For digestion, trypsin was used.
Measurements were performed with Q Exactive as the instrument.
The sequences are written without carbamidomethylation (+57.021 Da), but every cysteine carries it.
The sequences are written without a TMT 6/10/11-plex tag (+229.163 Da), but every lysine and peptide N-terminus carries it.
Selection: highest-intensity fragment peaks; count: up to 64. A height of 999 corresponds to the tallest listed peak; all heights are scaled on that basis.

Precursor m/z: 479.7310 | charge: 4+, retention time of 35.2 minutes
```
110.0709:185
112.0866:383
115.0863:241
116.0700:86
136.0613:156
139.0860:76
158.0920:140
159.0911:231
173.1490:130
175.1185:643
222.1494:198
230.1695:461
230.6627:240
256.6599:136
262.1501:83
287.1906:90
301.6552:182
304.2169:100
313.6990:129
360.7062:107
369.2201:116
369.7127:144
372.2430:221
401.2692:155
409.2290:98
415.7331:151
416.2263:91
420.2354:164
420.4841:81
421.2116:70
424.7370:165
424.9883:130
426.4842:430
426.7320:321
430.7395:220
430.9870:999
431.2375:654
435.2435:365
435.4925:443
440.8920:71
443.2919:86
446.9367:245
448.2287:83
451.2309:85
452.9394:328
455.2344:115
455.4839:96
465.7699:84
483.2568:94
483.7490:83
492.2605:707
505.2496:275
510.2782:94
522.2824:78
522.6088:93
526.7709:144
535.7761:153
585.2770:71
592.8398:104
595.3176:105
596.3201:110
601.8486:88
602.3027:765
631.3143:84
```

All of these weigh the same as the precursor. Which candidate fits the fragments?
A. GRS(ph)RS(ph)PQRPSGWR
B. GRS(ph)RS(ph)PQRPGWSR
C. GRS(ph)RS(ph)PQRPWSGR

B, GRS(ph)RS(ph)PQRPGWSR. Tally of matched b and y ions: 8 for A, 10 for B and 8 for C.

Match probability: 0.99
Interpreted peaks:
- 112.0866: R-17 immonium
- 158.0920: y1-17
- 159.0911: W immonium
- 175.1185: y1
- 222.1494: b2^2+
- 230.1695: intact tag
- 256.6599: b3-98^2+
- 262.1501: y2
- 287.1906: b1
- 301.6552: y5^2+
- 443.2919: b2
- 448.2287: y3
- 455.2344: p-98^4+
- 455.4839: p-98^4+ isotope
- 483.2568: y8-18^2+
- 483.7490: y8-17^2+
- 492.2605: y8^2+
- 505.2496: y4
- 526.7709: y9-98^2+
- 585.2770: y5-17
- 602.3027: y5